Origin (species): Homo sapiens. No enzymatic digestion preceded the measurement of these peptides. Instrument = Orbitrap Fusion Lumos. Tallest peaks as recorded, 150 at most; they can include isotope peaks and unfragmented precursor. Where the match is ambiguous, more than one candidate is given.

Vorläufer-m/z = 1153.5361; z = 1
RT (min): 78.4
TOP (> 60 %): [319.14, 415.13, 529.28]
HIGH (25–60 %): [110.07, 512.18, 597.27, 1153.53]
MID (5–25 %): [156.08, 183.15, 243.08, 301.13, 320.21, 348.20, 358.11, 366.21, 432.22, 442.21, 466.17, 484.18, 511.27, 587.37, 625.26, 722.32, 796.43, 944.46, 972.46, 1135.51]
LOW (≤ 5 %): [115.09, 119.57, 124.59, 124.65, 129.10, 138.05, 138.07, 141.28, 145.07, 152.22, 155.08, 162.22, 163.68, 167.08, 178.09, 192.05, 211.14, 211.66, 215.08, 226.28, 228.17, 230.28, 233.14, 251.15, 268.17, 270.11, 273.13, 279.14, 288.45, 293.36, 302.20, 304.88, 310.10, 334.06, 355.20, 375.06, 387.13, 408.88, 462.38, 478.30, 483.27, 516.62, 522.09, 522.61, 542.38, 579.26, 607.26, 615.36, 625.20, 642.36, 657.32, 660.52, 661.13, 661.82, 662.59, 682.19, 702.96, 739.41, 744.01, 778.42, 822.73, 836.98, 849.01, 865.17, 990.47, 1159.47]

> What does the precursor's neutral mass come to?
It comes to 1152.529 Da, via (m/z − 1.00728) × 1.

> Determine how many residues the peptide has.
10 residues.

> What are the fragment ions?
319.14 y2 +HY, 432.22 y3 +L, 529.28 y4 +P, 642.36 y5 +L, 739.41 y6 +P, 796.43 y7 +G, 243.08 b2 +(pyro)-QM, 358.11 b3 +D, 415.13 b4 +G, 512.18 b5 +P, 625.26 b6 +L, 722.32 b7 +P, 972.46 b9 +LH, 301.13 y2-H2O, 511.27 y4-H2O, 607.26 b6-H2O, 215.08 a2, 387.13 a4, 484.18 a5, 597.27 a6, 944.46 a9, 1135.51 precursor-H2O, 1153.53 precursor, 155.08 internal GP, 183.15 internal PL-CO, 211.14 internal PL, 251.15 internal LH, 268.17 internal GPL, 270.11 internal DGP, 348.20 internal PLH, 110.07 imm(H)

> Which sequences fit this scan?
1. (pyro)-QMDGPLPLHY: secure

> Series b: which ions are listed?
b2, b3, b4, b5, b6, b7 and b9.

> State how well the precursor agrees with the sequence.
From the calculated m/z, 1153.5347, an error of +1.3 ppm follows.

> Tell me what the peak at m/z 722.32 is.
Ion: b7. m/z: 722.32. Corresponds to the first 7 residues (QMDGPLP), charge 1+.